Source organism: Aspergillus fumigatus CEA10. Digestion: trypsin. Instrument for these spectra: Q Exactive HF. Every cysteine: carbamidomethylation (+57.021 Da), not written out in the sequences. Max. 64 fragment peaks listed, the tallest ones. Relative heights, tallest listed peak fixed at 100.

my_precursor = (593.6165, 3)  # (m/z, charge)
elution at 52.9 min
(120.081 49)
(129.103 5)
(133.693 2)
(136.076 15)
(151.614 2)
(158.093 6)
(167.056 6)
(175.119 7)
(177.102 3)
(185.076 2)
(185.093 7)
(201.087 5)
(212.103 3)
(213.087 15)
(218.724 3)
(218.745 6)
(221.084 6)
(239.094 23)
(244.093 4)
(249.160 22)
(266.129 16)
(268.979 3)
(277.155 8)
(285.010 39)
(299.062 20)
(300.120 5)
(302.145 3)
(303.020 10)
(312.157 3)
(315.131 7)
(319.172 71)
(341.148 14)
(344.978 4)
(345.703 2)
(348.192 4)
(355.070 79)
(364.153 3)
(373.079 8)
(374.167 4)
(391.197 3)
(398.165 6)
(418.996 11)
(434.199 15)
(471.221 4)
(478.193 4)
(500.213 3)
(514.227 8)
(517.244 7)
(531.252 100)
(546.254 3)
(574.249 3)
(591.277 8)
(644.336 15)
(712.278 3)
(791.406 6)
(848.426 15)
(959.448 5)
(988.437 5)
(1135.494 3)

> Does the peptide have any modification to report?
No modification to report.

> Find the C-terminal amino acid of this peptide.
R = arginine.

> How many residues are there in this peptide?
16 amino acid residues.

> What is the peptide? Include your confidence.
IYAENPDQGFIPDSGR (near certain, 99%)

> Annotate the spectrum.
y5+ = 531.252, y3+ = 319.172, imm F = 120.081, a2+ = 249.160, y5++ = 266.129, y6+ = 644.336, y4+ = 434.199, y8+ = 848.426, imm Y = 136.076, int. PD = 213.087, int. ENP = 341.148, b5+ = 591.277, b2+ = 277.155, y5-NH3+ = 514.227, int. PD-CO = 185.093, y1+ = 175.119, int. AEN = 315.131, y7+ = 791.406, y1-NH3+ = 158.093, int. PDQG = 398.165, int. AE = 201.087, b9+ = 988.437, int. PDS = 300.120, int. EN = 244.093, b3+ = 348.192, int. YAEN = 478.193, int. NP = 212.103, y3-NH3+ = 302.145, y10++ = 546.254, b5-NH3+ = 574.249, int. YAE = 364.153

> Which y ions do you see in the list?
y1, y3, y4, y5, y6, y7, y8 and y10.

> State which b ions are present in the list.
b2, b3, b5 and b9.

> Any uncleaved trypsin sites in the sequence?
It has none.

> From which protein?
3-methylcrotonyl-CoA carboxylase subunit alpha (MccA) (KXV57_004123, A0A9P8NIW8), residues 377 to 392.